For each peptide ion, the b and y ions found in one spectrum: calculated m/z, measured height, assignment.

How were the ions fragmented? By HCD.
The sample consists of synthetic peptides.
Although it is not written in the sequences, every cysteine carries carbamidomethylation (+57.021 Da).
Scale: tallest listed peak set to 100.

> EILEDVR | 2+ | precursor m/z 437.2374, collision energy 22
175.1190	8 y1+;
243.1339	35 b2+;
274.1874	37 y2+;
316.1741	68 y5++;
356.2180	2 b3+;
372.7162	3 y6++;
389.2143	52 y3+;
518.2569	82 y4+;
631.3409	100 y5+;
744.4250	2 y6+

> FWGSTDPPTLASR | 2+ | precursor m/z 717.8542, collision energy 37
262.1510	1 y2+;
333.1881	2 y3+;
334.1550	8 b2+;
371.2163	5 y7++;
391.1765	2 b3+;
446.2722	2 y4+;
547.3198	1 y5+;
644.3726	5 y6+;
741.4254	100 y7+;
856.4523	1 y8+;
1044.5320	1 y10+;
1101.5535	8 y11+

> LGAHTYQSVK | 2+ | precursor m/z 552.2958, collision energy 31
147.1128	89 y1+;
171.1128	32 b2+;
246.1812	21 y2+;
333.2133	17 y3+;
379.2088	26 b4+;
431.7245	100 y7++;
467.2431	42 y8++;
480.2565	18 b5+;
495.7538	84 y9++;
624.3351	45 y5+;
725.3828	96 y6+;
771.3784	18 b7+;
858.4105	45 b8+;
862.4418	21 y7+;
990.5003	16 y9+

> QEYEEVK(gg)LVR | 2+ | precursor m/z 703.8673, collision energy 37
175.1190	50 y1+;
258.1085	23 b2+;
274.1874	20 y2+;
387.2714	37 y3+;
421.1718	6 b3+;
629.4093	65 y4+;
728.4777	68 y5+;
857.5203	86 y6+;
986.5629	78 y7+;
1149.6262	100 y8+;
1278.6688	15 y9+

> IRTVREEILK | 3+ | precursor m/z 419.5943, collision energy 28
147.1128	27 y1+;
260.1969	5 y2+;
270.1924	1 b2+;
313.7085	2 b5++;
373.2809	1 y3+;
378.2298	3 b6++;
442.7511	88 b7++;
494.2953	3 y8++;
499.2931	93 b8++;
555.8351	100 b9++;
631.3661	1 y5+;
997.5789	2 b8+

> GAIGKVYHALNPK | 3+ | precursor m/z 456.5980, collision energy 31
129.0659	15 b2+;
147.1128	14 y1+;
242.1499	4 b3+;
244.1656	59 y2+;
299.1714	4 b4+;
340.1979	16 y6++;
358.2085	14 y3+;
413.7321	10 b8++;
421.7296	10 y7++;
449.2507	7 b9++;
471.2926	16 y4+;
526.3348	8 b6+;
535.3113	10 y9++;
542.3297	46 y5+;
562.8142	7 b11++;
563.8220	100 y10++;
620.3641	26 y11++;
679.3886	34 y6+;
689.3981	7 b7+;
826.4570	4 b8+;
842.4519	44 y7+;
941.5203	24 y8+

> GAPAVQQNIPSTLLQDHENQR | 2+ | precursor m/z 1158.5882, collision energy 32
175.1190	13 y1+;
226.1186	7 b3+;
297.1557	18 b4+;
396.2242	29 b5+;
417.2205	9 y3+;
524.2827	10 b6+;
546.2631	8 y4+;
652.3413	6 b7+;
683.3220	36 y5+;
766.3842	5 b8+;
798.3489	6 y6+;
879.4683	15 b9+;
926.4075	12 y7+;
1039.4916	10 y8+;
1094.5588	34 y19++;
1152.5756	6 y9+;
1253.6233	5 y10+;
1340.6553	5 y11+;
1437.7081	100 y12+;
1550.7921	8 y13+;
1664.8351	8 y14+;
1792.8937	6 y15+

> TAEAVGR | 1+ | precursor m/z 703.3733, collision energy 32
173.0921	16 b2+;
175.1190	44 y1+;
232.1404	19 y2+;
302.1347	53 b3+;
373.1718	100 b4+;
402.2459	90 y4+;
472.2402	16 b5+

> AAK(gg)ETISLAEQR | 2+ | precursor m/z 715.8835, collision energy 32
143.0815	2 b2+;
175.1190	8 y1+;
303.1775	21 y2+;
385.2194	52 b3+;
432.2201	12 y3+;
503.2572	24 y4+;
514.2620	12 b4+;
615.3097	6 b5+;
616.3413	24 y5+;
644.8464	22 y10++;
680.3650	3 y11++;
703.3734	80 y6+;
728.3937	4 b6+;
815.4258	2 b7+;
816.4574	43 y7+;
917.5051	95 y8+;
928.5098	2 b8+;
1046.5476	100 y9+;
1288.6855	5 y10+

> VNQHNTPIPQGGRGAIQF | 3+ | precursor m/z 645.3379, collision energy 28
166.0863	24 y1+;
214.1186	2 b2+;
294.1448	7 y2+;
347.6670	3 b6++;
396.1934	20 b7++;
452.7354	7 b8++;
467.2487	2 y9++;
479.2361	6 b4+;
501.2618	2 b9++;
515.7751	100 y10++;
572.3171	1 y11++;
593.2791	9 b5+;
694.3267	29 b6+;
700.3631	1 b13++;
748.4100	5 y7+;
764.3924	11 b15++;
791.3795	3 b7+;
805.4315	27 y8+;
820.9344	20 b16++;
884.9637	20 b17++;
904.4636	54 b8+;
933.4901	19 y9+;
1030.5428	62 y10+

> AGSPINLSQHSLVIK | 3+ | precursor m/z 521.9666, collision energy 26
129.0659	17 b2+;
147.1128	13 y1+;
216.0979	26 b3+;
260.1969	9 y2+;
348.7238	6 y6++;
359.2653	4 y3+;
456.2691	9 y8++;
472.3493	4 y4+;
512.8111	9 y9++;
559.3813	9 y5+;
569.8326	52 y10++;
626.3746	33 y11++;
674.9010	100 y12++;
696.4403	7 y6+;
718.4170	19 y13++;
746.9277	22 y14++;
824.4988	2 y7+;
911.5309	7 y8+;
1024.6150	2 y9+;
1138.6578	6 y10+

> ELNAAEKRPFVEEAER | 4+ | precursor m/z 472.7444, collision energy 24
175.1190	20 y1+;
188.1030	12 y3++;
243.1339	3 b2+;
252.6243	2 y4++;
304.1616	40 y2+;
317.1456	3 y5++;
375.1987	100 y3+;
420.8947	2 y10+++;
462.2455	1 b12+++;
463.9089	3 y11+++;
487.5879	27 y12+++;
504.2412	91 y4+;
505.2597	29 b13+++;
511.2670	34 y13+++;
549.2812	89 y14+++;
566.7909	3 y9++;
578.8091	1 b10++;
586.9760	15 y15+++;
630.8384	4 y10++;
633.2839	31 y5+;
692.8646	2 b12++;
695.3597	4 y11++;
730.8782	8 y12++;
766.3968	2 y13++

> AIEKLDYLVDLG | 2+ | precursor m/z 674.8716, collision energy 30
185.1284	24 b2+;
189.1234	49 y2+;
304.1503	15 y3+;
314.1711	6 b3+;
403.2187	7 y4+;
417.2238	7 b7++;
442.2660	6 b4+;
473.7658	10 b8++;
523.3000	4 b9++;
555.3501	17 b5+;
580.8135	8 b10++;
670.3770	27 b6+;
833.4404	74 b7+;
946.5244	78 b8+;
1045.5928	24 b9+;
1160.6198	100 b10+;
1164.6146	4 y10+

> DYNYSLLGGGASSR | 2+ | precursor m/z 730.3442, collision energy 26
175.1190	2 y1+;
262.1510	2 y2+;
279.0975	12 b2+;
349.1830	5 y3+;
393.1405	25 b3+;
420.2201	3 y4+;
477.2416	7 y5+;
534.2631	21 y6+;
556.2038	11 b4+;
591.2845	100 y7+;
643.2358	6 b5+;
704.3686	63 y8+;
756.3199	6 b6+;
817.4526	28 y9+;
869.4039	6 b7+;
904.4847	61 y10+;
926.4254	2 b8+;
1067.5480	17 y11+;
1181.5909	7 y12+